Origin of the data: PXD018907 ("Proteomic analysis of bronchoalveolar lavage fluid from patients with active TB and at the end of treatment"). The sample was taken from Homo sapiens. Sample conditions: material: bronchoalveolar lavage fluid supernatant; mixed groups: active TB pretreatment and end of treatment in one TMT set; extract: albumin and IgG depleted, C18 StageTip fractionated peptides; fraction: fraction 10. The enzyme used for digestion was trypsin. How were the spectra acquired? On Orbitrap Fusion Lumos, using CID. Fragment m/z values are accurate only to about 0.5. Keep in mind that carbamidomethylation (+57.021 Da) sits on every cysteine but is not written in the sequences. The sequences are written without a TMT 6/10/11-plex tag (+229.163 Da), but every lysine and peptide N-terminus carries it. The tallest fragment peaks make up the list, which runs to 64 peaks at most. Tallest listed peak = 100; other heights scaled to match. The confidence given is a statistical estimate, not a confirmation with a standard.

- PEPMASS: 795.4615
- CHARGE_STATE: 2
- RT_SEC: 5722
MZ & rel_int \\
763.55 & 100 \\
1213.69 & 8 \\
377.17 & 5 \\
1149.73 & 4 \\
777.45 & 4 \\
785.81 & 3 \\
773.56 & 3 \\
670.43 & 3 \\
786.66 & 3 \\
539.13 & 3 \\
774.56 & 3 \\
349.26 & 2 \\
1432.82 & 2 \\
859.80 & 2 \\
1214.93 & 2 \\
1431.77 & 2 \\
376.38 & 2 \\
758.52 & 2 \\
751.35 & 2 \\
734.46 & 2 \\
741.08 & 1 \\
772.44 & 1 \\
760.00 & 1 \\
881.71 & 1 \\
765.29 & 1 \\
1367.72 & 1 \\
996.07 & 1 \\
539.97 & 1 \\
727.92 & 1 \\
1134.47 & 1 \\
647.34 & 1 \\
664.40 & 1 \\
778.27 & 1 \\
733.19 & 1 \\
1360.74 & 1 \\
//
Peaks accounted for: y2+ at 539.13; y8+ at 1213.69; b1+ at 377.17; b4+ at 734.46; a1+ at 349.26; y2+ isotope at 539.97
Possible identities:
- FPLFM(ox)AVYK, probability 90%
Molecular formula: C73[13C]8H122N12[15N]2O16S; Monoisotopic mass: 1588.9093 Da; Precursor error: -0.5 ppm; Backbone bonds with an ion: 3 of 8; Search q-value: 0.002; From protein: Glycerol-3-phosphate dehydrogenase [NAD(+)], cytoplasmic (GPD1, P21695); Residues: 319-327; Protein's organism: Homo sapiens; Order taken from the database: P2-F4, M5-V7, Y8-K9